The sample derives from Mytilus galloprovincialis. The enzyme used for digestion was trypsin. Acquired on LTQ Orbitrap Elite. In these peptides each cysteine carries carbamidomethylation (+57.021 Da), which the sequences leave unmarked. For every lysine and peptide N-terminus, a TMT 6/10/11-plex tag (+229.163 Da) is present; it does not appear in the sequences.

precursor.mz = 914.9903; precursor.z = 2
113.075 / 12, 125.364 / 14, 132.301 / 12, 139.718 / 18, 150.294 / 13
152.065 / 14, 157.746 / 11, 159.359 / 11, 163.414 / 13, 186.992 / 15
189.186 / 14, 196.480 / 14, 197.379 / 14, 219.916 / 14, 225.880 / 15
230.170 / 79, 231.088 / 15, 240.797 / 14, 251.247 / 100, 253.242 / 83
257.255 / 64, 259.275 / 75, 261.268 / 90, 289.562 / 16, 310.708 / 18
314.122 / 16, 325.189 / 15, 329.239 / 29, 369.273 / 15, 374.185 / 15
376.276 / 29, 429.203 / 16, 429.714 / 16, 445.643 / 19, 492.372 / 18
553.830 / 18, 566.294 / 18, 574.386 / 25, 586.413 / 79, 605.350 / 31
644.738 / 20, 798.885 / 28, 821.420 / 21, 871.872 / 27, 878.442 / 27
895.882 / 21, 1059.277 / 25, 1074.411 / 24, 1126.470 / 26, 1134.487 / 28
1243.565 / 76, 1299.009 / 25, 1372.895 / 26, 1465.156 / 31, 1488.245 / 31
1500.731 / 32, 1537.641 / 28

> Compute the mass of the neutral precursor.
1827.966 Da, the result of (m/z minus 1.00728) times 2.

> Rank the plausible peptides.
VFESEGYSDPIK - 0.99

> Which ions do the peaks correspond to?
* 586.413 = y3
* 230.170 = intact tag
* 1243.565 = b9
* 1500.731 = y11
* 605.350 = b3
* 329.239 = b1
* 376.276 = y1
* 878.442 = b6
* 821.420 = b5

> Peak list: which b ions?
b1, b3, b5, b6 and b9.

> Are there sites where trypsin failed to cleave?
Zero missed sites.